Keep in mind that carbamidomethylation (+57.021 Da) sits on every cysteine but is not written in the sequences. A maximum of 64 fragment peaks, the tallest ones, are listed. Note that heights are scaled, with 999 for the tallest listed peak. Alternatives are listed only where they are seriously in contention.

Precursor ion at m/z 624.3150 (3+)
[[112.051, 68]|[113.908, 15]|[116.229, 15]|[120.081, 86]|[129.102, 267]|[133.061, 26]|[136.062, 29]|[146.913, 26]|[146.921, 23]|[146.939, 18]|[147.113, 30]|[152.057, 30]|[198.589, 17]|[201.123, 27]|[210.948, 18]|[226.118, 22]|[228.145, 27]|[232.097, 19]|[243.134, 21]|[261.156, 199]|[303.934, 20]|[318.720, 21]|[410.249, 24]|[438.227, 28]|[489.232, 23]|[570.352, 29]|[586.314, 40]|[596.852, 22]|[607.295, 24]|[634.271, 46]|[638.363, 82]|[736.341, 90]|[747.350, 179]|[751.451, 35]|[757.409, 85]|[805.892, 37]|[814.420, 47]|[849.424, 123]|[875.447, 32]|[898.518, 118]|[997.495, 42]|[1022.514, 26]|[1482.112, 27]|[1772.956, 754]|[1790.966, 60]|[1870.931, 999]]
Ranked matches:
- RAS(ph)LVELFKIEEDNK, probability 0.99
PTMs: phosphorylation on S3
Monoisotopic mass: 1869.9237 Da
Share of listed intensity explained: 62%
Measured neutral mass: 1869.923 Da
Fragment ions: immonium F (120.081), y1-H2O (129.102), y1 (147.113), b2 (228.145), y2 (261.156), b4-H3PO4 (410.249), y7++ (438.227), b10-H3PO4++ (570.352), b5 (607.295), y5 (634.271), b6-H3PO4 (638.363), b6 (736.341), y6 (747.350), b7-H3PO4 (751.451), b13++ (805.892), b7 (849.424), y7 (875.447), b8-H3PO4 (898.518), y8 (1022.514), prec (1870.931)

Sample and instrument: Sample: Exaiptasia diaphana. The sample: material: whole anemones; extract: TiO2 phosphopeptide enrichment after high pH fractionation. Proteins were subjected to digestion with trypsin. Peaks come from MaxQuant's processed lists, in which most multiply charged fragments are given as 1+.